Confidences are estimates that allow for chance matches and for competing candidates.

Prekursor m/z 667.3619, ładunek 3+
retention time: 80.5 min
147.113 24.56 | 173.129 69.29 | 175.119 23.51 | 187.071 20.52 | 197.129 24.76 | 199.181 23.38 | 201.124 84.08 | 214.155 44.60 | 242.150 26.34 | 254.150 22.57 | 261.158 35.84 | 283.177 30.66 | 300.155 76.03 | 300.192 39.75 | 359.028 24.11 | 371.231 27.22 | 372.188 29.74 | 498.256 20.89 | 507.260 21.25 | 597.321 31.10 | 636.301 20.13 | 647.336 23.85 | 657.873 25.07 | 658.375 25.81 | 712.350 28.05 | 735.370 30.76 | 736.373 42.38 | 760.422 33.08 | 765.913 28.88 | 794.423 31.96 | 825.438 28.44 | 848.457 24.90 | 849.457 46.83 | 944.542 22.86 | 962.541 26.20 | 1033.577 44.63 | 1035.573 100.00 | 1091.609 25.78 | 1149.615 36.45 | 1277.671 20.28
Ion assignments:
ion	m/z
y1 +R	175.12
y3 +HW	498.26
y4 +V	597.32
y5 +D	712.35
y6 +L	825.44
y8 +PL	1035.57
y9 +N	1149.62
y10 +Q	1277.67
y13^2 +PGV	765.91
y14^2 +G	794.42
b2 +AD	187.07
b3 +L	300.16
int(PGV)	254.15
Best candidate: ADLIGPGVQNPLLDVHWR - almost certain
Theoretical neutral mass: 1999.0639 Da | Source protein: Chromosome transmission fidelity protein 18 homolog (Chtf18, Q8BIW9) | Residues: 190-207 | Species: Mus musculus | Stretches of unproven order: A1-D2, P6-V8, P11-L12, H16-W17
Apparently also in the isolation window: SLVALLVETQMK (2+, m/z 666.38): y1 147.11, b2 201.12, b3 300.19, b4 371.23, y4 507.26, y5 636.30, y6 735.37, y7 848.46

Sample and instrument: This one is from Mus musculus. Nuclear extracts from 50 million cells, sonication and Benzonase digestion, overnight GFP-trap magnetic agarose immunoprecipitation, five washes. Protein digestion was performed with trypsin. Acquisition: HCD on Q Exactive HF-X.